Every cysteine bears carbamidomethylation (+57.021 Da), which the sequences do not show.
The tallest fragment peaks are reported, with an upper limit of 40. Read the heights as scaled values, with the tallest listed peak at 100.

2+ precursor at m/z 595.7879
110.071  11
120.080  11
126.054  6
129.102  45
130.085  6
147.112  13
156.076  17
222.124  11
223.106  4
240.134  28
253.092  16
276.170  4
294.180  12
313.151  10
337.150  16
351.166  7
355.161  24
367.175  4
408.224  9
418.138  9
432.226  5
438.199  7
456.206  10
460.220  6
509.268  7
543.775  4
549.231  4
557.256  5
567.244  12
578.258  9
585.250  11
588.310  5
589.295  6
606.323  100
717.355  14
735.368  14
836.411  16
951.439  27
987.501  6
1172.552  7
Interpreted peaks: y5 (606.32) | y1-H2O (129.10) | b2 (240.13) | y8 (951.44) | b3 (355.16) | y7 (836.41) | b3-H2O (337.15) | y6 (735.37) | y6-H2O (717.36) | y1 (147.11) | y2 (294.18) | b5-H2O (567.24) | b2-H2O (222.12) | immonium F (120.08) | b5 (585.25) | b4 (456.21) | int(PTN) (313.15) | y3 (408.22) | y4 (509.27) | b4-H2O (438.20) | y1-NH3 (130.09) | y5-NH3 (589.30) | int(PTNF) (460.22) | y5-H2O (588.31) | a5 (557.26) | y2-H2O (276.17) | b2-NH3 (223.11)
Proposed peptide: [Gln->pyro-Glu]-QKDTEPTNFK
Est. probability: 99%
PTMs: cyclisation to pyroglutamate on the N-terminus | Elemental formula: C52H79N13O19 | Explained intensity: 80% | Precursor neutral mass: 1189.561 Da | Order not shown by the fragments: Q1-K2

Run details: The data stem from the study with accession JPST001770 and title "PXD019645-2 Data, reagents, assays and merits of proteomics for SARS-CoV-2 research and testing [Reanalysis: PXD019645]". Digestion enzyme: trypsin. Tandem mass spectra were obtained on Orbitrap Fusion Lumos.